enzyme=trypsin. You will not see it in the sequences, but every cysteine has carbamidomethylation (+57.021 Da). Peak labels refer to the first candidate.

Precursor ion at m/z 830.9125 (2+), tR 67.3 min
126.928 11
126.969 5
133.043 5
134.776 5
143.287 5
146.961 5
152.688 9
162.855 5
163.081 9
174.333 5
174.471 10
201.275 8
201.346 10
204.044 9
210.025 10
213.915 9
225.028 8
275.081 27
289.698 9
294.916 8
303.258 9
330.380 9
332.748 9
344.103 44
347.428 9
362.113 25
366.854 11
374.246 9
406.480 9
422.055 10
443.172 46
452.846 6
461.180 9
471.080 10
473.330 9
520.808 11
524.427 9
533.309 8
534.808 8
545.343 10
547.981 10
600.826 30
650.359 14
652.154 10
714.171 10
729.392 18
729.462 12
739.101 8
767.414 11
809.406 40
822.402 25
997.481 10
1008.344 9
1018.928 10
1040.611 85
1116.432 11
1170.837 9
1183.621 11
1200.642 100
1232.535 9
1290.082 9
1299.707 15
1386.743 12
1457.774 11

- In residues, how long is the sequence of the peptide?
  14 residues.

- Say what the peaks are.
  133.04: imm C(cam); 204.04: b1; 275.08: b2; 344.10: b3-H2O; 362.11: b3; 443.17: b4-H2O; 461.18: b4; 520.81: y9²⁺; 545.34: y4; 600.83: y10²⁺; 650.36: y11²⁺; 729.39: y13²⁺; 729.46: y6; 822.40: p-NH3²⁺; 1040.61: y9; 1183.62: y10-NH3; 1200.64: y10; 1299.71: y11; 1386.74: y12; 1457.77: y13

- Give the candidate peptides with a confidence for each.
  [+43.0058]-CASVCPVDAIKLER, 90%

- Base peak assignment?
  The ion y10 gives the peak at m/z 1200.642; it corresponds to the last 10 residues (CPVDAIKLER), charge 1+.

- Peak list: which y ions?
  y4, y6, y9, y10, y11, y12 and y13.

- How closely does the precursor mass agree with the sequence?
  A theoretical m/z of 830.9109 puts the error at +1.9 ppm.

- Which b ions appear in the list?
  b1, b2, b3 and b4.